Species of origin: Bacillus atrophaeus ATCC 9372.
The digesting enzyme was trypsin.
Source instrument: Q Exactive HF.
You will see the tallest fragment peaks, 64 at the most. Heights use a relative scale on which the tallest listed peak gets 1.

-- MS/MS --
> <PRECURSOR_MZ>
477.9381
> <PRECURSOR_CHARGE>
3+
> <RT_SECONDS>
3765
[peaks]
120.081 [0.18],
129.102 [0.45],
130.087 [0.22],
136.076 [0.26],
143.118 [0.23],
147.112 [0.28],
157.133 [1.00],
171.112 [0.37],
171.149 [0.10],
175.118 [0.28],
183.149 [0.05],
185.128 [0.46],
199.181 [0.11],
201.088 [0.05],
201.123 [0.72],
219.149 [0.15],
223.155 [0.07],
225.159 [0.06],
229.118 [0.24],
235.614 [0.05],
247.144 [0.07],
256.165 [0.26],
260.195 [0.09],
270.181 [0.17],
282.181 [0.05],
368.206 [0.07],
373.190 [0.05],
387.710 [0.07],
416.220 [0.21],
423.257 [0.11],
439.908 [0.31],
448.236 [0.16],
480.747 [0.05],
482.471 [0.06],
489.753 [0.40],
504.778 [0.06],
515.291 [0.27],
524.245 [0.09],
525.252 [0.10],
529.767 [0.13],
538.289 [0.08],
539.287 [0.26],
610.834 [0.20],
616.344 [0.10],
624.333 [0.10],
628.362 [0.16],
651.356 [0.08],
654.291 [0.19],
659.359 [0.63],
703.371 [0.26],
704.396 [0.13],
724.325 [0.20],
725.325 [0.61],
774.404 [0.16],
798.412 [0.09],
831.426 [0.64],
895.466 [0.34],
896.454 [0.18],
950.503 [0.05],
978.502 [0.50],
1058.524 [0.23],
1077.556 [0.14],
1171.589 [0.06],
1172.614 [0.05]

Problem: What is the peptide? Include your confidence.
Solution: AIAVVFGASTPKDR [firm]

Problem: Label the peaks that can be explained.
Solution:
120.081 → Imm-F
157.133 → a2
175.118 → y1
185.128 → b2
256.165 → b3
270.181 → int AVV
387.710 → y7++
416.220 → y8++
480.747 → y9-H2O++
489.753 → y9++
515.291 → y4
539.287 → y10++
616.344 → y5
624.333 → y12++
703.371 → y6
774.404 → y7
831.426 → y8
978.502 → y9
1077.556 → y10

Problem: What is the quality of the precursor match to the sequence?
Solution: The calculated value is m/z 477.9367, and the resulting error is +3.0 ppm.

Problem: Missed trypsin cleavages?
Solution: The chain stayed uncut after K12, which makes 1.